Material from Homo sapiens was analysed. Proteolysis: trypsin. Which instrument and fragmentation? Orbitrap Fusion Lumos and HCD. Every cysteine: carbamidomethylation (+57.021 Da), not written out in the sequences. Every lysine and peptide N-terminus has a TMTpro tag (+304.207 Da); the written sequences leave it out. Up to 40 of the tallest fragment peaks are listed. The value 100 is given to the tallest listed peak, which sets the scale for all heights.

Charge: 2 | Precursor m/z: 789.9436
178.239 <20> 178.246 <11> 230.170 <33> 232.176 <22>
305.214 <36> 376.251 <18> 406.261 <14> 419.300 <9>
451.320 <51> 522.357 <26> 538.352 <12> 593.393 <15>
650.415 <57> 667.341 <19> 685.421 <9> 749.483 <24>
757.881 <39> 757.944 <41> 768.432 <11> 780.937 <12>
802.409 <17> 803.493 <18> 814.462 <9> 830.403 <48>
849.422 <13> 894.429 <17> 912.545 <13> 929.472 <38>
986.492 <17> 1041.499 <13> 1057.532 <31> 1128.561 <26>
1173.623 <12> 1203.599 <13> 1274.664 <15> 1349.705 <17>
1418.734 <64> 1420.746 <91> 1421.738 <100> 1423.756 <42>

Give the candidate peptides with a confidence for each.
TCTYVGAAK
Assignment confidence: confident, 99%

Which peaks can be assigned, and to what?
intact tag	305.214
b1	406.261
y1	451.320
y2	522.357
y3	593.393
y4	650.415
b3	667.341
y5	749.483
precursor-H2O++	780.937
a4	802.409
b4	830.403
y6	912.545
b5	929.472
b6	986.492
b7	1057.532
b8	1128.561
y8	1173.623